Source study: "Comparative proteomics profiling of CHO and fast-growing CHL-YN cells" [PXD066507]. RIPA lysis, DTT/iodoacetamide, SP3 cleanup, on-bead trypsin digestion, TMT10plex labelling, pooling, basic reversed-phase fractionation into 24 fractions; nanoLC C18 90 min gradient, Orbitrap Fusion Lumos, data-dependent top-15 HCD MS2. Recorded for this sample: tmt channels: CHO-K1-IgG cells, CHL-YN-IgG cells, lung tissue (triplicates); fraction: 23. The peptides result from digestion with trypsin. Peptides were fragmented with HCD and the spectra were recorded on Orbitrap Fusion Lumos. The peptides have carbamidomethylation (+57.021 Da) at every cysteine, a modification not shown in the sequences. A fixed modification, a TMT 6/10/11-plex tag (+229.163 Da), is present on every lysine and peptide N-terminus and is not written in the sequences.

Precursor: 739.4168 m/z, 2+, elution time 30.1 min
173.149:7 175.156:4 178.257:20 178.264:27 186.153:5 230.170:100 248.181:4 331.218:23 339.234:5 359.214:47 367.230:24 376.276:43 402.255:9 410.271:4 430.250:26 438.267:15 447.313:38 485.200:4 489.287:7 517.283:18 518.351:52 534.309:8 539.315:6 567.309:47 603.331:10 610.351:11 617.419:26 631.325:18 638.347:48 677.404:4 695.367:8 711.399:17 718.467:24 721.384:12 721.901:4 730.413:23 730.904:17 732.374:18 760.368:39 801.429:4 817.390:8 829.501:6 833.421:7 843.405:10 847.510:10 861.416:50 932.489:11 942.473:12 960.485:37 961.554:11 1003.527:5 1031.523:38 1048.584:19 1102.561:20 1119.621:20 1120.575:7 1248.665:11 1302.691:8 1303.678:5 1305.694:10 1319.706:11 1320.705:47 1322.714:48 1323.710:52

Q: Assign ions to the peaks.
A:
376.28,y1 +K
447.31,y2 +A
518.35,y3 +A
617.42,y4 +V
718.47,y5 +T
847.51,y6 +E
961.55,y7 +N
1048.58,y8 +S
1119.62,y9 +A
359.21,b1 +E
430.25,b2 +A
517.28,b3 +S
631.33,b4 +N
760.37,b5 +E
861.42,b6 +T
960.49,b7 +V
1031.52,b8 +A
1102.56,b9 +A
829.50,y6-H2O
843.41,b6-H2O
942.47,b7-H2O
331.22,a1
402.26,a2
489.29,a3
603.33,a4
732.37,a5
833.42,a6
932.49,a7
1003.53,a8
730.41,prec-H2O^2
730.90,prec-NH3^2
230.17,intact tag

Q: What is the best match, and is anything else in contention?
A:
1. EASNETVAAK (confident, 99%)

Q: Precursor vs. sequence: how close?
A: Error in ppm: +0.1 (calculated m/z 739.4168).

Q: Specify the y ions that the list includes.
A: y1, y2, y3, y4, y5, y6, y7, y8 and y9.

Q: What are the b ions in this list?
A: b1, b2, b3, b4, b5, b6, b7, b8 and b9.

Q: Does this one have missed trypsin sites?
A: No missed sites.